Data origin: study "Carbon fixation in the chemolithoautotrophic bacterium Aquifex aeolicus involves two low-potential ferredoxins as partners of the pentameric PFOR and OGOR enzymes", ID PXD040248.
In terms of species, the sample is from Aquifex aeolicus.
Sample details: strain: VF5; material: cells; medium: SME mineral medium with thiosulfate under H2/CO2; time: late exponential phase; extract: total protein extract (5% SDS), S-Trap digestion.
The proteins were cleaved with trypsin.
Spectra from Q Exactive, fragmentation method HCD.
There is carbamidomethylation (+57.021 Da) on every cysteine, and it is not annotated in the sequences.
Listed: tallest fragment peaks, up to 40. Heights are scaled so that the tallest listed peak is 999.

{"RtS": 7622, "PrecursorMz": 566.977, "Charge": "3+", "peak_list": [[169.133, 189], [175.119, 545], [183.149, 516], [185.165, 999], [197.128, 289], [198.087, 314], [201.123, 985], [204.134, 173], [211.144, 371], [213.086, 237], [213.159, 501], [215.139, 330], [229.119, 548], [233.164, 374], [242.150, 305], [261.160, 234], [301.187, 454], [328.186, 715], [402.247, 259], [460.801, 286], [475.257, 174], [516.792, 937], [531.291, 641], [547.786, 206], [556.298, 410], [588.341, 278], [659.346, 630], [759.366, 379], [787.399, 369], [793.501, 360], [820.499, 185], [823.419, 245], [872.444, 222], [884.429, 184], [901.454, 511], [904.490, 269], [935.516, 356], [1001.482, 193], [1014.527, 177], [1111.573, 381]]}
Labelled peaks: 175.119 -> y1; 183.149 -> internal-PL-CO; 185.165 -> a2; 201.123 -> internal-DI-CO; 211.144 -> internal-PL; 213.159 -> b2; 229.119 -> internal-DI; 233.164 -> internal-IF-CO; 261.160 -> internal-IF; 328.186 -> b3; 402.247 -> y3; 475.257 -> internal-VDIF; 531.291 -> y4; 547.786 -> y9-NH3(2+); 556.298 -> y9(2+); 588.341 -> b5; 659.346 -> y5; 787.399 -> y6; 884.429 -> y7-NH3; 901.454 -> y7; 1014.527 -> y8; 1111.573 -> y9
Candidates, best first:
- IVDIFPLNQQEQVR: 99%
Calculated monoisotopic mass: 1697.9101 Da
Share of listed intensity explained: 64%
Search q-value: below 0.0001
From protein: Twitching motility protein PilT (pilT, O66950)
Protein positions: 253-266
Protein's organism: Aquifex aeolicus
Observed mass: 1697.909 Da
Order not shown by the fragments: I1-V2, I4-F5, Q12-V13